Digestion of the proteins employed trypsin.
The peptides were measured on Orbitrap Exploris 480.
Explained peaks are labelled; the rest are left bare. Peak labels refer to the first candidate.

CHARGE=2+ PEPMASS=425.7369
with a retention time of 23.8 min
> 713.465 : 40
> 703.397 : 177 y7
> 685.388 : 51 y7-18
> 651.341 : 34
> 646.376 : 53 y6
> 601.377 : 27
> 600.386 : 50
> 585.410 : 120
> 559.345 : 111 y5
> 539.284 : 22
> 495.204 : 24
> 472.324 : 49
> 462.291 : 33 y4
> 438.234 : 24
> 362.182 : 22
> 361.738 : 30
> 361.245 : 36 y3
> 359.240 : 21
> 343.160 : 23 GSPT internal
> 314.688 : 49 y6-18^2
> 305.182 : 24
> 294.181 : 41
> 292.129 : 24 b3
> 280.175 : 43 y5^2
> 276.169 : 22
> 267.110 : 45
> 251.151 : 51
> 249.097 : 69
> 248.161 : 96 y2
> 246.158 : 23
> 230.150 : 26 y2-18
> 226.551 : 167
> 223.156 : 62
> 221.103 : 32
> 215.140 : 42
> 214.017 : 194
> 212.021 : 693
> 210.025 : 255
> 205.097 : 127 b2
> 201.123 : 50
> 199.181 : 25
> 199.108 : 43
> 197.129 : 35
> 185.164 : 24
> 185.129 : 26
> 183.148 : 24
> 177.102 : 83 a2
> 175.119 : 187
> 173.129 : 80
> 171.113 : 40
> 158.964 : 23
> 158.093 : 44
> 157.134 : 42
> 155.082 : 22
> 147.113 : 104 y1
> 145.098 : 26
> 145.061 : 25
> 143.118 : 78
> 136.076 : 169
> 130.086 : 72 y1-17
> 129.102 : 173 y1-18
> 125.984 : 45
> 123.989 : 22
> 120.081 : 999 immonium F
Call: FGSPTITK
ID confidence: high, 99%
Close rivals: nothing close
PTMs: none
Formula: C39H63N9O12
Theoretical neutral mass: 849.4596 Da
Share of listed intensity explained: 42%
Bond coverage: 7 of 7
Termini: one end was not made by the enzyme